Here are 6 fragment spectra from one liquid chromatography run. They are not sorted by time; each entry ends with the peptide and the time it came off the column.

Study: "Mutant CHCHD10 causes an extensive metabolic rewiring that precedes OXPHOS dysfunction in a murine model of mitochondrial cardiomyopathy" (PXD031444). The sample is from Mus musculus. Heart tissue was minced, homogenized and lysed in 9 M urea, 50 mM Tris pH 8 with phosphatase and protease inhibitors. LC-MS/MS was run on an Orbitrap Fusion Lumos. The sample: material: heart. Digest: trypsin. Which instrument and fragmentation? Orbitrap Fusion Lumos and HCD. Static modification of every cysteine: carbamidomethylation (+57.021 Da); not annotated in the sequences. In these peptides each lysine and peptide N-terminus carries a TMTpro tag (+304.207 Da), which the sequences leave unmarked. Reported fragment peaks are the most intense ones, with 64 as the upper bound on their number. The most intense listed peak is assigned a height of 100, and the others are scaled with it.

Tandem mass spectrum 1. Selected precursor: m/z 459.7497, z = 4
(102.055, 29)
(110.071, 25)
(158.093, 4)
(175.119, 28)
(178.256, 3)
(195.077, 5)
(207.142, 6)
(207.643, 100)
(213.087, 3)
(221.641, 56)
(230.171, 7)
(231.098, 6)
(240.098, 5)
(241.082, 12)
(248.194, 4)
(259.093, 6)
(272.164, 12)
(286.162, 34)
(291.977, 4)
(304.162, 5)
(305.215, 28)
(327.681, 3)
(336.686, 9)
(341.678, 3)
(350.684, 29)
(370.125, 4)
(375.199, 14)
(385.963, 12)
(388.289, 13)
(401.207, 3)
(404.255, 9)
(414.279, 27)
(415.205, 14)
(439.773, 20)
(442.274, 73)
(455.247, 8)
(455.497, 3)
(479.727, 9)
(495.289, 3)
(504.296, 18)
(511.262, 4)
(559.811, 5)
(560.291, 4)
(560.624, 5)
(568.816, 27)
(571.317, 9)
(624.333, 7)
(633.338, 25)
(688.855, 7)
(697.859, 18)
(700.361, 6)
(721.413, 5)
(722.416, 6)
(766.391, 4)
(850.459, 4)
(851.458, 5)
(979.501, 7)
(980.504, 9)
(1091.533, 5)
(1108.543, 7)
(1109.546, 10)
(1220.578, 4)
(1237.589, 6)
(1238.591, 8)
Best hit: HEEEEAKAER
Match confidence: 0.99
Peak identities:
(102.055, 29) <imm. E>
(110.071, 25) <imm. H>
(158.093, 4) <y1-NH3>
(175.119, 28) <y1>
(178.256, 3) <n/a>
(195.077, 5) <n/a>
(207.142, 6) <n/a>
(207.643, 100) <n/a>
(213.087, 3) <n/a>
(221.641, 56) <b1²⁺>
(230.171, 7) <n/a>
(231.098, 6) <int. EE-CO>
(240.098, 5) <n/a>
(241.082, 12) <int. EE-H2O>
(248.194, 4) <n/a>
(259.093, 6) <int. EE>
(272.164, 12) <n/a>
(286.162, 34) <b2²⁺>
(291.977, 4) <n/a>
(304.162, 5) <y2>
(305.215, 28) <whole tag>
(327.681, 3) <n/a>
(336.686, 9) <n/a>
(341.678, 3) <b3-H2O²⁺>
(350.684, 29) <b3²⁺>
(370.125, 4) <n/a>
(375.199, 14) <y3>
(385.963, 12) <n/a>
(388.289, 13) <n/a>
(401.207, 3) <n/a>
(404.255, 9) <y4²⁺>
(414.279, 27) <a1>
(415.205, 14) <b4²⁺>
(439.773, 20) <y5²⁺>
(442.274, 73) <b1>
(455.247, 8) <prec-H2O⁴⁺>
(455.497, 3) <prec-NH3⁴⁺>
(479.727, 9) <b5²⁺>
(495.289, 3) <y6-H2O²⁺>
(504.296, 18) <y6²⁺>
(511.262, 4) <n/a>
(559.811, 5) <y7-H2O²⁺>
(560.291, 4) <n/a>
(560.624, 5) <n/a>
(568.816, 27) <y7²⁺>
(571.317, 9) <b2>
(624.333, 7) <y8-H2O²⁺>
(633.338, 25) <y8²⁺>
(688.855, 7) <y9-H2O²⁺>
(697.859, 18) <y9²⁺>
(700.361, 6) <b3>
(721.413, 5) <n/a>
(722.416, 6) <n/a>
(766.391, 4) <n/a>
(850.459, 4) <n/a>
(851.458, 5) <n/a>
(979.501, 7) <n/a>
(980.504, 9) <n/a>
(1091.533, 5) <n/a>
(1108.543, 7) <n/a>
(1109.546, 10) <n/a>
(1220.578, 4) <n/a>
(1237.589, 6) <n/a>
(1238.591, 8) <n/a>
Eluted at 11.1 min

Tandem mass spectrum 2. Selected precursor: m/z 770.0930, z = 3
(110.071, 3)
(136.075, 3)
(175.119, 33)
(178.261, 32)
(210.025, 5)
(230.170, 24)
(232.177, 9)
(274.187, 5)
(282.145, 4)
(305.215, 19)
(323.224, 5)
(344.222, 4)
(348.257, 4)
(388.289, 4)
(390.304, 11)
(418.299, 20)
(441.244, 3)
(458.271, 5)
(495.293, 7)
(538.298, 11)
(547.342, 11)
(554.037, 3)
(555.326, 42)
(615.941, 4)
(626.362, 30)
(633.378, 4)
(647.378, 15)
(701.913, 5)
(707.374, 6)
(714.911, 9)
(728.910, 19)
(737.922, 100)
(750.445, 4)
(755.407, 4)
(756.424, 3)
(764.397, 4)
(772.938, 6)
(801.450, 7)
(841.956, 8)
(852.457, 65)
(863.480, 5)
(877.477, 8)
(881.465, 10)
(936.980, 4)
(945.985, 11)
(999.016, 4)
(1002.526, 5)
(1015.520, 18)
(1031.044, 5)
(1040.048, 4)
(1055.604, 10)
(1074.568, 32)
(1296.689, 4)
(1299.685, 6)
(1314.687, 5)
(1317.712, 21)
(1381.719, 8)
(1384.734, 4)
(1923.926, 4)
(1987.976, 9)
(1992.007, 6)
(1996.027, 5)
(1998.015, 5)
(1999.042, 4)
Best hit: IECGPKYPEAPPSVR
Match confidence: 0.99
Peak identities:
(110.071, 3) <n/a>
(136.075, 3) <imm. Y>
(175.119, 33) <y1>
(178.261, 32) <n/a>
(210.025, 5) <n/a>
(230.170, 24) <n/a>
(232.177, 9) <n/a>
(274.187, 5) <y2>
(282.145, 4) <int. PPS>
(305.215, 19) <whole tag>
(323.224, 5) <n/a>
(344.222, 4) <n/a>
(348.257, 4) <n/a>
(388.289, 4) <n/a>
(390.304, 11) <a1>
(418.299, 20) <b1>
(441.244, 3) <y4-NH3>
(458.271, 5) <y4>
(495.293, 7) <n/a>
(538.298, 11) <y5-NH3>
(547.342, 11) <b2>
(554.037, 3) <n/a>
(555.326, 42) <y5>
(615.941, 4) <n/a>
(626.362, 30) <y6>
(633.378, 4) <n/a>
(647.378, 15) <b6²⁺>
(701.913, 5) <n/a>
(707.374, 6) <b3>
(714.911, 9) <n/a>
(728.910, 19) <b7²⁺>
(737.922, 100) <n/a>
(750.445, 4) <int. GPKY>
(755.407, 4) <y7>
(756.424, 3) <n/a>
(764.397, 4) <b4>
(772.938, 6) <y11²⁺>
(801.450, 7) <y12²⁺>
(841.956, 8) <b9²⁺>
(852.457, 65) <y8>
(863.480, 5) <n/a>
(877.477, 8) <b10²⁺>
(881.465, 10) <y13²⁺>
(936.980, 4) <y14-H2O²⁺>
(945.985, 11) <y14²⁺>
(999.016, 4) <n/a>
(1002.526, 5) <n/a>
(1015.520, 18) <y9>
(1031.044, 5) <n/a>
(1040.048, 4) <n/a>
(1055.604, 10) <n/a>
(1074.568, 32) <n/a>
(1296.689, 4) <n/a>
(1299.685, 6) <n/a>
(1314.687, 5) <n/a>
(1317.712, 21) <n/a>
(1381.719, 8) <n/a>
(1384.734, 4) <n/a>
(1923.926, 4) <n/a>
(1987.976, 9) <n/a>
(1992.007, 6) <n/a>
(1996.027, 5) <n/a>
(1998.015, 5) <n/a>
(1999.042, 4) <n/a>
Eluted at 45.2 min

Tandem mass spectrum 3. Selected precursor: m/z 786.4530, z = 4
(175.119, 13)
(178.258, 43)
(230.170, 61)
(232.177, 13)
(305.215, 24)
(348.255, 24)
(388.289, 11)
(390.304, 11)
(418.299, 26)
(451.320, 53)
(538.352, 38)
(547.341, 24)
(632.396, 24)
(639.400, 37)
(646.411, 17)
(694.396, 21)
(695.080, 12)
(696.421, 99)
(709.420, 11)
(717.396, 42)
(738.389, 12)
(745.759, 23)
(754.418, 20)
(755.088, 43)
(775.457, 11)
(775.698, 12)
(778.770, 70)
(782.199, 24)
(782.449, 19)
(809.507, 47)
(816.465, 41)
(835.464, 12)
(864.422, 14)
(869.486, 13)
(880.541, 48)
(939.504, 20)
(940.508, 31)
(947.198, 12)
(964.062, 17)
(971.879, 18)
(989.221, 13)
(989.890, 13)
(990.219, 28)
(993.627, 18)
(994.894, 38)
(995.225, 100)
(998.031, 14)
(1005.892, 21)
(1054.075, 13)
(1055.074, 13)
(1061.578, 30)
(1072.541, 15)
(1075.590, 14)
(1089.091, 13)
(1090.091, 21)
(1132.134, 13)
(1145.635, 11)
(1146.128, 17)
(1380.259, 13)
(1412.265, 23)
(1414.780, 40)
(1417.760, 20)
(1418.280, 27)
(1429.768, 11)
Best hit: LEVQATDREENKQIALGTSK
Match confidence: 0.99
Peak identities:
(175.119, 13) <n/a>
(178.258, 43) <n/a>
(230.170, 61) <n/a>
(232.177, 13) <n/a>
(305.215, 24) <whole tag>
(348.255, 24) <n/a>
(388.289, 11) <n/a>
(390.304, 11) <a1>
(418.299, 26) <b1>
(451.320, 53) <y1>
(538.352, 38) <y2>
(547.341, 24) <b2>
(632.396, 24) <n/a>
(639.400, 37) <y3>
(646.411, 17) <b3>
(694.396, 21) <n/a>
(695.080, 12) <n/a>
(696.421, 99) <y4>
(709.420, 11) <n/a>
(717.396, 42) <b13³⁺>
(738.389, 12) <b10²⁺>
(745.759, 23) <n/a>
(754.418, 20) <n/a>
(755.088, 43) <b14³⁺>
(775.457, 11) <n/a>
(775.698, 12) <n/a>
(778.770, 70) <b15³⁺>
(782.199, 24) <prec-NH3⁴⁺>
(782.449, 19) <prec-NH3⁴⁺ M+1>
(809.507, 47) <y5>
(816.465, 41) <b16³⁺>
(835.464, 12) <b17³⁺>
(864.422, 14) <n/a>
(869.486, 13) <n/a>
(880.541, 48) <y6>
(939.504, 20) <n/a>
(940.508, 31) <n/a>
(947.198, 12) <n/a>
(964.062, 17) <n/a>
(971.879, 18) <n/a>
(989.221, 13) <n/a>
(989.890, 13) <n/a>
(990.219, 28) <n/a>
(993.627, 18) <y7>
(994.894, 38) <n/a>
(995.225, 100) <n/a>
(998.031, 14) <n/a>
(1005.892, 21) <n/a>
(1054.075, 13) <n/a>
(1055.074, 13) <n/a>
(1061.578, 30) <b7>
(1072.541, 15) <n/a>
(1075.590, 14) <b13²⁺>
(1089.091, 13) <n/a>
(1090.091, 21) <n/a>
(1132.134, 13) <b14²⁺>
(1145.635, 11) <n/a>
(1146.128, 17) <n/a>
(1380.259, 13) <n/a>
(1412.265, 23) <n/a>
(1414.780, 40) <n/a>
(1417.760, 20) <n/a>
(1418.280, 27) <n/a>
(1429.768, 11) <n/a>
Eluted at 51.0 min

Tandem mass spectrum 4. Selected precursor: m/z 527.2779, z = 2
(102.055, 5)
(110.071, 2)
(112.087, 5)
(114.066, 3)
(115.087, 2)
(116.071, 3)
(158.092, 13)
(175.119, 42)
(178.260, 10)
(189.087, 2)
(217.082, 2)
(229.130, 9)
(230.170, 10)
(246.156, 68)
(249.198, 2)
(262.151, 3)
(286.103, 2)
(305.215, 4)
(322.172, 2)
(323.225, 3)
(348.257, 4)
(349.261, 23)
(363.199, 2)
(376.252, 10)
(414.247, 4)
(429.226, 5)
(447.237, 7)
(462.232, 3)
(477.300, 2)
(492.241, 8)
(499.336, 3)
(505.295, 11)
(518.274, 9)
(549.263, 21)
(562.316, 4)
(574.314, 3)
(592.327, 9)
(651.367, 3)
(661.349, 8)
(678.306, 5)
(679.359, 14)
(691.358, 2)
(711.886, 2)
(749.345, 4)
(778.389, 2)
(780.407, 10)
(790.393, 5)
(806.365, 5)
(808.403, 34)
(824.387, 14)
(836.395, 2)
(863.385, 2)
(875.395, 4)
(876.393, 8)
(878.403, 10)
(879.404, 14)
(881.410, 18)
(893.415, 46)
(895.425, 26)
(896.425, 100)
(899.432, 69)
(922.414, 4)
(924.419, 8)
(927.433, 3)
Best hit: AESSEAR
Match confidence: 0.99
Peak identities:
(102.055, 5) <imm. E>
(110.071, 2) <n/a>
(112.087, 5) <imm. R-NH3>
(114.066, 3) <n/a>
(115.087, 2) <n/a>
(116.071, 3) <n/a>
(158.092, 13) <y1-NH3>
(175.119, 42) <y1>
(178.260, 10) <n/a>
(189.087, 2) <n/a>
(217.082, 2) <n/a>
(229.130, 9) <y2-NH3>
(230.170, 10) <n/a>
(246.156, 68) <y2>
(249.198, 2) <n/a>
(262.151, 3) <n/a>
(286.103, 2) <n/a>
(305.215, 4) <whole tag>
(322.172, 2) <n/a>
(323.225, 3) <n/a>
(348.257, 4) <a1>
(349.261, 23) <n/a>
(363.199, 2) <n/a>
(376.252, 10) <b1>
(414.247, 4) <n/a>
(429.226, 5) <n/a>
(447.237, 7) <n/a>
(462.232, 3) <y4>
(477.300, 2) <a2>
(492.241, 8) <n/a>
(499.336, 3) <n/a>
(505.295, 11) <b2>
(518.274, 9) <prec-H2O²⁺>
(549.263, 21) <y5>
(562.316, 4) <n/a>
(574.314, 3) <b3-H2O>
(592.327, 9) <b3>
(651.367, 3) <a4>
(661.349, 8) <b4-H2O>
(678.306, 5) <y6>
(679.359, 14) <b4>
(691.358, 2) <n/a>
(711.886, 2) <n/a>
(749.345, 4) <n/a>
(778.389, 2) <n/a>
(780.407, 10) <a5>
(790.393, 5) <b5-H2O>
(806.365, 5) <n/a>
(808.403, 34) <b5>
(824.387, 14) <n/a>
(836.395, 2) <n/a>
(863.385, 2) <n/a>
(875.395, 4) <n/a>
(876.393, 8) <n/a>
(878.403, 10) <n/a>
(879.404, 14) <n/a>
(881.410, 18) <n/a>
(893.415, 46) <n/a>
(895.425, 26) <n/a>
(896.425, 100) <n/a>
(899.432, 69) <n/a>
(922.414, 4) <n/a>
(924.419, 8) <n/a>
(927.433, 3) <n/a>
Eluted at 9.4 min

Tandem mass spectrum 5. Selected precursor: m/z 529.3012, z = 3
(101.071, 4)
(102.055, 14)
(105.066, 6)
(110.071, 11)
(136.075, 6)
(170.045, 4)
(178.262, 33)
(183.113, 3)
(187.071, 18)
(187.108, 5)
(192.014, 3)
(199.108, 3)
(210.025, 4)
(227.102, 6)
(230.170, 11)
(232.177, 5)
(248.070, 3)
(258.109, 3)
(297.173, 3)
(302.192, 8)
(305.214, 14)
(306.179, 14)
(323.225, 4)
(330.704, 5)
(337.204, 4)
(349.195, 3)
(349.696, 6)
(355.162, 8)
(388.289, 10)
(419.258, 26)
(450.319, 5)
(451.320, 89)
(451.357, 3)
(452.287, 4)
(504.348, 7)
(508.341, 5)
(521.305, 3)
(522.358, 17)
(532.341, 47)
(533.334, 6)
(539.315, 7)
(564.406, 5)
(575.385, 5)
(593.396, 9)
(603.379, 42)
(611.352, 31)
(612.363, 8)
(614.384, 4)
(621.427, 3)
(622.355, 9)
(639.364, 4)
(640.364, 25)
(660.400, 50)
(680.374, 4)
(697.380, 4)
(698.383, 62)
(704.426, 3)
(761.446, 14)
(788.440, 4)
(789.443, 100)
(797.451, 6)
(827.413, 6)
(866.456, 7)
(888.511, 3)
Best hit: NLAGEVSCK
Match confidence: 0.99
Peak identities:
(101.071, 4) <n/a>
(102.055, 14) <imm. E>
(105.066, 6) <n/a>
(110.071, 11) <n/a>
(136.075, 6) <n/a>
(170.045, 4) <n/a>
(178.262, 33) <n/a>
(183.113, 3) <n/a>
(187.071, 18) <int. GE>
(187.108, 5) <int. VS>
(192.014, 3) <n/a>
(199.108, 3) <n/a>
(210.025, 4) <n/a>
(227.102, 6) <n/a>
(230.170, 11) <n/a>
(232.177, 5) <n/a>
(248.070, 3) <int. SC>
(258.109, 3) <int. AGE>
(297.173, 3) <n/a>
(302.192, 8) <n/a>
(305.214, 14) <whole tag>
(306.179, 14) <y2²⁺>
(323.225, 4) <n/a>
(330.704, 5) <n/a>
(337.204, 4) <n/a>
(349.195, 3) <n/a>
(349.696, 6) <y3²⁺>
(355.162, 8) <n/a>
(388.289, 10) <n/a>
(419.258, 26) <b1>
(450.319, 5) <n/a>
(451.320, 89) <y1>
(451.357, 3) <n/a>
(452.287, 4) <n/a>
(504.348, 7) <a2>
(508.341, 5) <n/a>
(521.305, 3) <n/a>
(522.358, 17) <n/a>
(532.341, 47) <b2>
(533.334, 6) <n/a>
(539.315, 7) <n/a>
(564.406, 5) <n/a>
(575.385, 5) <a3>
(593.396, 9) <n/a>
(603.379, 42) <b3>
(611.352, 31) <y2>
(612.363, 8) <n/a>
(614.384, 4) <n/a>
(621.427, 3) <n/a>
(622.355, 9) <n/a>
(639.364, 4) <n/a>
(640.364, 25) <n/a>
(660.400, 50) <b4>
(680.374, 4) <y3-H2O>
(697.380, 4) <n/a>
(698.383, 62) <y3>
(704.426, 3) <n/a>
(761.446, 14) <a5>
(788.440, 4) <n/a>
(789.443, 100) <b5>
(797.451, 6) <y4>
(827.413, 6) <n/a>
(866.456, 7) <n/a>
(888.511, 3) <b6>
Eluted at 39.6 min

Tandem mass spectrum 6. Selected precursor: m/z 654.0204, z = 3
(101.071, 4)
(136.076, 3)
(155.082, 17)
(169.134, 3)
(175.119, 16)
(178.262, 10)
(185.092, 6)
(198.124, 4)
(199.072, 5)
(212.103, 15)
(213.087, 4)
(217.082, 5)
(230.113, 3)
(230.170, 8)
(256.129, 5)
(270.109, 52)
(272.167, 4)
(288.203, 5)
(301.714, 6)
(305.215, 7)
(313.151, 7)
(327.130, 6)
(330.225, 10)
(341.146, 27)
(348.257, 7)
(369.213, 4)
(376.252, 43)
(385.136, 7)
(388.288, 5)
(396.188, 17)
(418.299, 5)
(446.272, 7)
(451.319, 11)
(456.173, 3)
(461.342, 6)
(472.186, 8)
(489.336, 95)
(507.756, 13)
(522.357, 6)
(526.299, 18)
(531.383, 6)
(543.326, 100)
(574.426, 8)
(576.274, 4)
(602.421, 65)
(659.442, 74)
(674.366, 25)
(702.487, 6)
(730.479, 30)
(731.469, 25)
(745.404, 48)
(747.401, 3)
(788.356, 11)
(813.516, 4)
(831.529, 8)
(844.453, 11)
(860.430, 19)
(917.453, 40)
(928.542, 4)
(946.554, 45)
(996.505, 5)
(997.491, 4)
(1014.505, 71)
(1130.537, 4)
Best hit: ALIGATDPGDAMPGTIR
Match confidence: 0.99
Peak identities:
(101.071, 4) <n/a>
(136.076, 3) <n/a>
(155.082, 17) <int. PG>
(169.134, 3) <n/a>
(175.119, 16) <y1>
(178.262, 10) <n/a>
(185.092, 6) <int. DP-CO>
(198.124, 4) <n/a>
(199.072, 5) <int. TD-H2O>
(212.103, 15) <int. GAT-H2O>
(213.087, 4) <int. DP>
(217.082, 5) <int. TD>
(230.113, 3) <int. GAT>
(230.170, 8) <n/a>
(256.129, 5) <int. PGT>
(270.109, 52) <int. DPG>
(272.167, 4) <y5²⁺>
(288.203, 5) <y2>
(301.714, 6) <n/a>
(305.215, 7) <whole tag>
(313.151, 7) <n/a>
(327.130, 6) <n/a>
(330.225, 10) <n/a>
(341.146, 27) <int. PGDA>
(348.257, 7) <a1>
(369.213, 4) <int. PGTI>
(376.252, 43) <b1>
(385.136, 7) <int. DPGD>
(388.288, 5) <n/a>
(396.188, 17) <n/a>
(418.299, 5) <n/a>
(446.272, 7) <y4>
(451.319, 11) <n/a>
(456.173, 3) <n/a>
(461.342, 6) <a2>
(472.186, 8) <int. PGDAM>
(489.336, 95) <b2>
(507.756, 13) <y10²⁺>
(522.357, 6) <n/a>
(526.299, 18) <y5-NH3>
(531.383, 6) <n/a>
(543.326, 100) <y5>
(574.426, 8) <a3>
(576.274, 4) <n/a>
(602.421, 65) <b3>
(659.442, 74) <b4>
(674.366, 25) <y6>
(702.487, 6) <a5>
(730.479, 30) <b5>
(731.469, 25) <n/a>
(745.404, 48) <y7>
(747.401, 3) <n/a>
(788.356, 11) <n/a>
(813.516, 4) <b6-H2O>
(831.529, 8) <b6>
(844.453, 11) <n/a>
(860.430, 19) <y8>
(917.453, 40) <y9>
(928.542, 4) <b7-H2O>
(946.554, 45) <b7>
(996.505, 5) <n/a>
(997.491, 4) <n/a>
(1014.505, 71) <y10>
(1130.537, 4) <n/a>
Eluted at 63.7 min